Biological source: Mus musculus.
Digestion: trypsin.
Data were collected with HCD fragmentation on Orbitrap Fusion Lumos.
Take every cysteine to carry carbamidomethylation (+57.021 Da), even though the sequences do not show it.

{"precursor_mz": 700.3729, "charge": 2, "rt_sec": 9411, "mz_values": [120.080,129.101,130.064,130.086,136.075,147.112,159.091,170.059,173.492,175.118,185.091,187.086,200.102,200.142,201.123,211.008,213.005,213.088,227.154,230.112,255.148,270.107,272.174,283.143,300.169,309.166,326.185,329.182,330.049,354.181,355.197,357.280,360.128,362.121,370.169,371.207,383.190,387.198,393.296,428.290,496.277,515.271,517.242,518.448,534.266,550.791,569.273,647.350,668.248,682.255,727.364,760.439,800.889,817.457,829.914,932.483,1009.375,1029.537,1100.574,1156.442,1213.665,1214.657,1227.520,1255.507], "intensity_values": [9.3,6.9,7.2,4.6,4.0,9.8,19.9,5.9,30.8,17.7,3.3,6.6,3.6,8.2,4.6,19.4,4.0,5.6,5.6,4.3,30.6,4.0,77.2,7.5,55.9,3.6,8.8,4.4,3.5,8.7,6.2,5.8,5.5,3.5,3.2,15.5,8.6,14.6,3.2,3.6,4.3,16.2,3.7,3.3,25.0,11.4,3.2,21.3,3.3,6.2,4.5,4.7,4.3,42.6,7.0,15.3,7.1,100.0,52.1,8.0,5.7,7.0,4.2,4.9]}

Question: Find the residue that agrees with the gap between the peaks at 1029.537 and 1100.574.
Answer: The step is 71.037; alanine (A) has residue mass 71.037 and matches it.

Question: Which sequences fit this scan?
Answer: WLAPDGLIFPDR
Assignment confidence: near certain
Other possibilities: none found

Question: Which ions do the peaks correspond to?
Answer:
imm. F 120.080
imm. W 159.091
y1 175.118
int(PD-CO) 185.091
int(PD) 213.088
int(PDG) 270.107
a2 272.174
b2 300.169
y3-NH3 370.169
b3 371.207
int(PDGL) 383.190
y3 387.198
int(PDGLI) 496.277
y9²⁺ 515.271
y4-NH3 517.242
y4 534.266
y10²⁺ 550.791
y5 647.350
y6 760.439
y7 817.457
y8 932.483
y9 1029.537
y10 1100.574
y11 1213.665

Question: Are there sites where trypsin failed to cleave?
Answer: It has none.